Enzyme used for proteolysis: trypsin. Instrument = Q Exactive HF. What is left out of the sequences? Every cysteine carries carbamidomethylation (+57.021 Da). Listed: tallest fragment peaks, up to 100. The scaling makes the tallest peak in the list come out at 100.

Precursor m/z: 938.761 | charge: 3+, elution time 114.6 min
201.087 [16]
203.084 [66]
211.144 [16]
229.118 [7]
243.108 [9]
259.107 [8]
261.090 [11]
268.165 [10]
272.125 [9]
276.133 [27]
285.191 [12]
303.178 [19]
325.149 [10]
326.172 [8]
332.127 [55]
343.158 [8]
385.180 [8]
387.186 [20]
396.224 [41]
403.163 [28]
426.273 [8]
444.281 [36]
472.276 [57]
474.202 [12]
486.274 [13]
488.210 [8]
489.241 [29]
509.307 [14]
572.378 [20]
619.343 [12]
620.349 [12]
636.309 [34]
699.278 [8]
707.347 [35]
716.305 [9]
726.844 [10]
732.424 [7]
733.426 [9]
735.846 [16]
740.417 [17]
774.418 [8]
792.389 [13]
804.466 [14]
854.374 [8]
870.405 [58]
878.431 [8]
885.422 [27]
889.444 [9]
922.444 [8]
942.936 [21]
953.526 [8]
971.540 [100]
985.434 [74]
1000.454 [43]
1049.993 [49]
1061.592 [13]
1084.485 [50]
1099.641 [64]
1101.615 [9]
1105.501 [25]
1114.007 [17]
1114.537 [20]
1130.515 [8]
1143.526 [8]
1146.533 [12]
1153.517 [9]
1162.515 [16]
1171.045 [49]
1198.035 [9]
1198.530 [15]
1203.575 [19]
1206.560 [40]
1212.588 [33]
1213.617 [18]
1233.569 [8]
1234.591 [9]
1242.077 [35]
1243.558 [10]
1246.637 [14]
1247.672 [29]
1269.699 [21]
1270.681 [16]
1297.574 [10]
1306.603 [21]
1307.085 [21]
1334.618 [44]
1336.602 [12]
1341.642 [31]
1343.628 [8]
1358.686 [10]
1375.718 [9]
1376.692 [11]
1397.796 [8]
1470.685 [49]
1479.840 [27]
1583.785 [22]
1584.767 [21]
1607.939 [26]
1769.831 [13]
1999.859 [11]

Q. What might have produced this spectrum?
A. AMEAANQVDDWIEEKVDYAFGEQR (confidence 99%)

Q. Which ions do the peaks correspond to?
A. 201.09 = internal EA | 203.08 = b2 | 243.11 = internal NQ | 261.09 = internal ME | 272.13 = internal EAA | 276.13 = internal AFG | 303.18 = y2 | 332.13 = b3 | 343.16 = internal QVD | 385.18 = internal AANQ | 387.19 = internal EEK | 403.16 = b4 | 474.20 = b5 | 489.24 = y4 | 636.31 = y5 | 699.28 = b7-NH3 | 707.35 = y6 | 716.31 = b7 | 726.84 = y12-H2O^2 | 735.85 = y12^2 | 792.39 = y13^2 | 870.41 = y7 | 885.42 = y14^2 | 942.94 = y15^2 | 985.43 = y8 | 1000.45 = y16^2 | 1049.99 = y17^2 | 1105.50 = y18-NH3^2 | 1114.01 = y18^2 | 1162.52 = y19-NH3^2 | 1171.05 = y19^2 | 1198.04 = y20-NH3^2 | 1198.53 = y20-NH3^2 M+1 | 1206.56 = y20^2 | 1212.59 = y10 | 1233.57 = y21-NH3^2 | 1242.08 = y21^2 | 1297.57 = y22-H2O^2 | 1306.60 = y22^2 | 1341.64 = y11 | 1470.69 = y12 | 1583.79 = y13 | 1769.83 = y14
Apparently also in the isolation window: KFQAGELDWAGMPLGQLPTESLPSLK/3 at m/z 938.49, with 444.28 = y4 | 774.42 = b7 | 889.44 = b8 | 971.54 = y9 | 1203.58 = b11 | 1269.70 = y12 | 1334.62 = b12 | 1479.84 = y14